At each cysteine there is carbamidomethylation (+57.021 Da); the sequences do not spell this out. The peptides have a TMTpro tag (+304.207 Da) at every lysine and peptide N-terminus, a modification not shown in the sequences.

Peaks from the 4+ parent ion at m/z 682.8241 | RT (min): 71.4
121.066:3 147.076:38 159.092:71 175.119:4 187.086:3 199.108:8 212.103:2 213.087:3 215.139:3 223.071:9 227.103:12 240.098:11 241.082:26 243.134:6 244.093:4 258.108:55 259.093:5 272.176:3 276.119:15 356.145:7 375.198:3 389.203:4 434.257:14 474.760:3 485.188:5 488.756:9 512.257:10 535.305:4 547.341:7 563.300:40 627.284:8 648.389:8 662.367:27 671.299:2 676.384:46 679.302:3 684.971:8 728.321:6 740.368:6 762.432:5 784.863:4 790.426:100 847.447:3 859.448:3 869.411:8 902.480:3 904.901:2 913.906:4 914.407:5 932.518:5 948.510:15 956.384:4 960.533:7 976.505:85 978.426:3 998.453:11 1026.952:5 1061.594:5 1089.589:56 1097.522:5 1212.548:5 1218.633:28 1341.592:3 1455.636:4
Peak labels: y_1 175.119; y_3 375.198; y_4 512.257; y_5 627.284; y_6 740.368; y_7 869.411; y_8 998.453; y_9 1097.522; y_10 1212.548; y_11 1341.592; y_11²⁺ 671.299; y_12 1455.636; y_12²⁺ 728.321; y_13²⁺ 784.863; y_15²⁺ 913.906; y_16²⁺ 978.426; y_17²⁺ 1026.952; y_17³⁺ 684.971; b_1 434.257; b_2 563.300; b_3 676.384; b_5 902.480; y_15-H2O²⁺ 904.901; a_2 535.305; a_3 648.389; PEE internal 356.145; PEEE internal 485.188; y_15²⁺ isotope 914.407
Best candidate: EEIPEEELNEDVEEIDHAER, confident
Modified residues: only the fixed ones | Molecular formula: C108[13C]7H179N27[15N]2O47 | Calculated mass: 2727.2684 Da | Precursor mass error: -0.4 ppm | Share of listed intensity explained: 26% | Bonds covered: 17 of 19 | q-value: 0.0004 | Protein: Plasma membrane calcium-transporting ATPase 2 (Atp2b2, Q9R0K7) | Neutral mass: 2727.267 Da | Stretches of unproven order: A18-E19

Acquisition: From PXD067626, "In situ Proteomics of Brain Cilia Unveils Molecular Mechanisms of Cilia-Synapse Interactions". This one is from Mus musculus. Recorded for this sample: extract: streptavidin-enriched biotinylated proteins; fraction: fraction 1. The peptides result from digestion with trypsin. Ion dissociation was performed by HCD.